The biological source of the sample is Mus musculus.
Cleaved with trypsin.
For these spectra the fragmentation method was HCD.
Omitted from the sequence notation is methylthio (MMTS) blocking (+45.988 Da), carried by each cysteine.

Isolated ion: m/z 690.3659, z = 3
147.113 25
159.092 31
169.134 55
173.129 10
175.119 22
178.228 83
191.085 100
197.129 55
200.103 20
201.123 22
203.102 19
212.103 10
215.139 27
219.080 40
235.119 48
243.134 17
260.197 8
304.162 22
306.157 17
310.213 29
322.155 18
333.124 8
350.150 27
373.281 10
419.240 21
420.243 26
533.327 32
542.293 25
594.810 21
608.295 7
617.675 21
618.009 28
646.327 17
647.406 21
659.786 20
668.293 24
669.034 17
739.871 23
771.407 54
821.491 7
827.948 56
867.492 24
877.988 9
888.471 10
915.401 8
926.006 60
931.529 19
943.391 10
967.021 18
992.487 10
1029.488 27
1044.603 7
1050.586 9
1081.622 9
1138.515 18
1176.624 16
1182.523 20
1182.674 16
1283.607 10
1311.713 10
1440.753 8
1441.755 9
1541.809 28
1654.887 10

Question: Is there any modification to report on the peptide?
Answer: Yes. What should be reported: oxidation on M1.

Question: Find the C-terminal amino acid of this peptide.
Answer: K, that is, lysine.

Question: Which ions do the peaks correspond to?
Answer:
m/z 191.09: a2
m/z 926.01: y16++
m/z 827.95: y14++
m/z 771.41: y13++
m/z 219.08: b2
m/z 310.21: int(PVI)
m/z 618.01: y16+++ isotope
m/z 1541.81: y13
m/z 147.11: y1
m/z 867.49: y7
m/z 617.68: y16+++
m/z 669.03: p-CH4SO+++
m/z 1182.67: y10
m/z 373.28: y3
m/z 1311.71: y11
m/z 1654.89: y14
m/z 1081.62: y9
m/z 1441.76: y12 isotope
m/z 260.20: y2
m/z 1440.75: y12

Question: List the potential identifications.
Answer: M(+15.99)APVITEETTLHLEDIIK 99%